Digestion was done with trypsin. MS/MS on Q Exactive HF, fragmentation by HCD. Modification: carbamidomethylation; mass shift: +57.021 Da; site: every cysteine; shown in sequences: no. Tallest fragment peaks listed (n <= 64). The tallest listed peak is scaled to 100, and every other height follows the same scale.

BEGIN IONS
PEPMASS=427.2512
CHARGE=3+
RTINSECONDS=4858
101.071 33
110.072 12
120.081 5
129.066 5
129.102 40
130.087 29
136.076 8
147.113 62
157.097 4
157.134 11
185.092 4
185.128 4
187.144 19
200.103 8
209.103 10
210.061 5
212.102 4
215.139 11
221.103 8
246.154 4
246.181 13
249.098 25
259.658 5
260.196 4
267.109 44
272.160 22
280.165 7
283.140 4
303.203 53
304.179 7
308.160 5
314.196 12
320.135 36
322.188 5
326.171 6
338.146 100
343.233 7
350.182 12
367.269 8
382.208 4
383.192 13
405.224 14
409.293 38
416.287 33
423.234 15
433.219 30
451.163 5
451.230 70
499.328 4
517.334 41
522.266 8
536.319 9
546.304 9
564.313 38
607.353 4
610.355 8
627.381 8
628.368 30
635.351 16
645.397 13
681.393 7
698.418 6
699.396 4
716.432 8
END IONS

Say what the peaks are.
{"147.113": "y1", "246.181": "y2", "303.203": "y3", "416.287": "y4", "517.334": "y5", "645.397": "y6", "716.432": "y7", "267.109": "b2", "338.146": "b3", "451.230": "b4", "564.313": "b5", "635.351": "b6", "382.208": "b7(2+)", "129.102": "y1-H2O", "130.087": "y1-NH3", "499.328": "y5-H2O", "627.381": "y6-H2O", "628.368": "y6-NH3", "314.196": "y6-H2O(2+)", "698.418": "y7-H2O", "249.098": "b2-H2O", "320.135": "b3-H2O", "433.219": "b4-H2O", "546.304": "b5-H2O", "423.234": "a4", "536.319": "a5", "607.353": "a6", "157.097": "internal GV", "157.134": "internal AL-CO", "185.128": "internal AL", "187.144": "internal TL-CO", "200.103": "internal AQ", "209.103": "internal HA", "215.139": "internal TL", "272.160": "internal TLG", "322.188": "internal HAL", "101.071": "immonium Q", "110.072": "immonium H"}

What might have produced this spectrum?
EHALLAQTLGVK
Assignment confidence: 0.99

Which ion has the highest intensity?
m/z 338.146 represents b3, namely the first 3 residues (EHA), charge 1+.

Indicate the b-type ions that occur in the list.
b2, b3, b4, b5, b6 and b7.

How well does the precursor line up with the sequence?
Calculation gives m/z 427.2505, hence an error of +1.7 ppm.